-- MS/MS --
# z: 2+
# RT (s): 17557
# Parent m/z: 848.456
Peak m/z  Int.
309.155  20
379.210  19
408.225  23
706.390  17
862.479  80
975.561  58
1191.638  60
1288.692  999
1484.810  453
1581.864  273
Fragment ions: b3 309.16; y3 379.21; b4 408.23; y6 706.39; y8 862.48; y9 975.56; y11 1191.64; y12 1288.69; y14 1484.81; y15 1581.86
First choice: NPPVPSEIGVVLDFGR (99%)
Elemental formula: C77H122N20O23
Theoretical neutral mass: 1694.8992 Da
Share of listed intensity explained: 100%
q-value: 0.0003
Protein match: NADH dehydrogenase [ubiquinone] 1 beta subcomplex subunit 9 (LOC112283487, A0A2K1KGA9)
Taxon: Physcomitrium patens
Measured neutral mass: 1694.897 Da
Order taken from the database: S6-E7, G9-V10, V11-D13, F14-R16

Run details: The sample comes from Physcomitrium patens. Proteolysis was carried out with trypsin. Mass spectrometer: LTQ Orbitrap Velos.